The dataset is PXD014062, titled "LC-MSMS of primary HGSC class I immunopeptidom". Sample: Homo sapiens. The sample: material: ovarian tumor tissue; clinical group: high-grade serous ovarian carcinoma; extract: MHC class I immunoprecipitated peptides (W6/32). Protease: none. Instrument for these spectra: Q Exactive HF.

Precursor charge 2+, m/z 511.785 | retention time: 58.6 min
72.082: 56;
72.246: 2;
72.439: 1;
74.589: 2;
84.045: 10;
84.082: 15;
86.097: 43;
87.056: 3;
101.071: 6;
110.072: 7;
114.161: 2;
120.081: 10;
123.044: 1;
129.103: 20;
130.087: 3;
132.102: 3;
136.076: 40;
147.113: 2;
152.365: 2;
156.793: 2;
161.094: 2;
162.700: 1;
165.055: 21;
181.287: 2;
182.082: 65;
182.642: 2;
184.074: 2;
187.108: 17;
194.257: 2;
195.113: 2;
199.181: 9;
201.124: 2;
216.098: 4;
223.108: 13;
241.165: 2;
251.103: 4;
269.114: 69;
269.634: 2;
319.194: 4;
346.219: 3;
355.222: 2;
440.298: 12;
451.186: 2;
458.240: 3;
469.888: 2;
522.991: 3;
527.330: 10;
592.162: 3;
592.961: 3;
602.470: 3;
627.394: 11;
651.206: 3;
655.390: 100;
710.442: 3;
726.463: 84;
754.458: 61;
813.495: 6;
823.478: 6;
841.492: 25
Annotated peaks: {"182.082": "y1", "269.114": "y2", "440.298": "b4", "527.330": "b5", "655.390": "b6", "754.458": "b7", "841.492": "b8", "251.103": "y2-H2O", "319.194": "b6-H2O++", "823.478": "b8-H2O", "627.394": "a6", "726.463": "a7", "813.495": "a8", "187.108": "internal-VS", "201.124": "internal-LS", "216.098": "internal-SQ", "72.082": "immonium V", "84.045": "immonium Q-NH3", "86.097": "immonium L/I", "101.071": "immonium Q", "136.076": "immonium Y"}
Best candidate: GRILSQVSY
Estimated probability: 99%
Alternatives: n/a
Mods: none
Calculated monoisotopic mass: 1021.5556 Da
Explained intensity: 80%
Cleavages seen: 5 of 8
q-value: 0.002
Source protein: cGMP-inhibited 3',5'-cyclic phosphodiesterase 3A (PDE3A, Q14432)
Location: 708-716
Organism: Homo sapiens
Residues the ladder does not order: G1-L4